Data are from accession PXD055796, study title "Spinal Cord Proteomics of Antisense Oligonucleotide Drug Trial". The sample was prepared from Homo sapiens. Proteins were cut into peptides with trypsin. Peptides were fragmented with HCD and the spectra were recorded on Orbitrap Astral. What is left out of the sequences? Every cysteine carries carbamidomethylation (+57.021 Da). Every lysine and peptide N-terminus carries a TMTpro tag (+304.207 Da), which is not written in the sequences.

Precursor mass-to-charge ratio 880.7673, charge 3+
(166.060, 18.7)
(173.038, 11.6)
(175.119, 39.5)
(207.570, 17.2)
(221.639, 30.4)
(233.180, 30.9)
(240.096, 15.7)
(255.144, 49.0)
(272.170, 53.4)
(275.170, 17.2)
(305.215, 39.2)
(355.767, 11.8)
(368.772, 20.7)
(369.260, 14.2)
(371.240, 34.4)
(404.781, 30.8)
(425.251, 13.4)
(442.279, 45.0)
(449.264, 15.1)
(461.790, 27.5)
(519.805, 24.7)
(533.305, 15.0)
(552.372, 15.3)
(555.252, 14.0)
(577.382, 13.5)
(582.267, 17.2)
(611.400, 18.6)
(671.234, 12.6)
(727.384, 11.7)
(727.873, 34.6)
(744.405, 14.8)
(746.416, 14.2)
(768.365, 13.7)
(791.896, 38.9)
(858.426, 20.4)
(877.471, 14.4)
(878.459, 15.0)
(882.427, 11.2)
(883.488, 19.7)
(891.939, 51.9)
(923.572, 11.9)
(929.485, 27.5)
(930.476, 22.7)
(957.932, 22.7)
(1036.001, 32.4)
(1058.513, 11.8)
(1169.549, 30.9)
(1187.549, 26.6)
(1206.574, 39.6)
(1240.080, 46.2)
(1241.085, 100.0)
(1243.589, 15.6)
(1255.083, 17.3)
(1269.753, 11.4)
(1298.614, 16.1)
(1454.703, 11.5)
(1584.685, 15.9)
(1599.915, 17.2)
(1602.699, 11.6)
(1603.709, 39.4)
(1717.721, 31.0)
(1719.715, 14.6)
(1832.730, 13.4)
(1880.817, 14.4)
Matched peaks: 175.12 [y1], 272.17 [y2], 371.24 [y3], 442.28 [y4], 221.64 [y4++], 858.43 [y8], 929.49 [y9], 1058.51 [y10], 1187.55 [y11], 1602.70 [y16], 1717.72 [y17], 1832.73 [y18], 369.26 [b1++], 404.78 [b2++], 923.57 [b3], 519.81 [b4++], 727.38 [b9++], 791.90 [b10++], 891.94 [b12++], 255.14 [y2-NH3], 425.25 [y4-NH3], 1169.55 [y11-H2O], 1584.69 [y16-H2O], 305.22 [cleaved tag]
Top candidate: KAN[Deamidated]DGEGGDEEAGTEEAVPR, probability 99%
PTMs: deamidation on N3; Molecular formula: C96[13C]14H176N26[15N]4O44; Theoretical neutral mass: 2639.2808 Da; Mass error: -0.3 ppm; Share of listed intensity explained: 44%; Bond coverage: 12 of 19; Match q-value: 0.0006; Protein: Cdc42 effector protein 4 (CDC42EP4, Q9H3Q1); Taxon: Homo sapiens; Neutral mass: 2639.280 Da